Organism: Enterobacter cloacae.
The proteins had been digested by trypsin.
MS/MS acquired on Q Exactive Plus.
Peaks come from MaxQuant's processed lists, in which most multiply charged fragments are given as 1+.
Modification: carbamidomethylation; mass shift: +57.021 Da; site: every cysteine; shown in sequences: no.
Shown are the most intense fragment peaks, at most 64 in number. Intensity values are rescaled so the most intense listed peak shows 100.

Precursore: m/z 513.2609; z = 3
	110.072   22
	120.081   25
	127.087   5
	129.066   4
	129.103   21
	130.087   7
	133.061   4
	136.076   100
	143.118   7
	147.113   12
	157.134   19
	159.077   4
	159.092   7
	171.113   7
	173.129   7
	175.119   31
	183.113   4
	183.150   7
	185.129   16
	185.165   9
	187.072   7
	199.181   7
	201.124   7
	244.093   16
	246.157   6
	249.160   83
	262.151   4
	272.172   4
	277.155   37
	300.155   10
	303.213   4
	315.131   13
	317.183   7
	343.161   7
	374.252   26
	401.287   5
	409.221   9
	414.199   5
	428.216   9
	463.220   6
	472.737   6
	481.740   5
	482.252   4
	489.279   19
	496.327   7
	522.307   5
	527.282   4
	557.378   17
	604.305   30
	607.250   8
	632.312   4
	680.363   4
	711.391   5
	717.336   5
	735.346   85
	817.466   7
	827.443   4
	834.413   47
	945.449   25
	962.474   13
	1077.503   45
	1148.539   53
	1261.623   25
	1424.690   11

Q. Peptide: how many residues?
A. Residue count: 13.

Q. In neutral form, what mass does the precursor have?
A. First m/z − 1.00728, then × 3: 1536.761 Da.

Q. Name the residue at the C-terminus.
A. That is lysine (K).

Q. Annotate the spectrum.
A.
mz,ion
129.10,y1-H2O
130.09,y1-NH3
136.08,imm Y
147.11,y1
157.13,int. LA-CO
159.08,int. AD-CO
185.13,int. LA
187.07,int. AD
244.09,int. DQ
249.16,a2
277.16,b2
300.16,int. LAD
303.21,y2
315.13,int. ADQ
343.16,int. DQV
374.25,y3
414.20,int. ADQV
428.22,int. LADQ
463.22,int. YLAD
472.74,y8-H2O(2+)
481.74,y8(2+)
489.28,y4
604.31,y5
717.34,y6-H2O
735.35,y6
834.41,y7
945.45,y8-NH3
962.47,y8
1077.50,y9
1148.54,y10
1261.62,y11
1424.69,y12

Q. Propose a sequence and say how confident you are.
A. IYLADQVMDDARK (99%)

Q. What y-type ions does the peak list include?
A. y1, y2, y3, y4, y5, y6, y7, y8, y9, y10, y11 and y12.

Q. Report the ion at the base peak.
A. m/z 136.076 = imm Y; the immonium ion of tyrosine.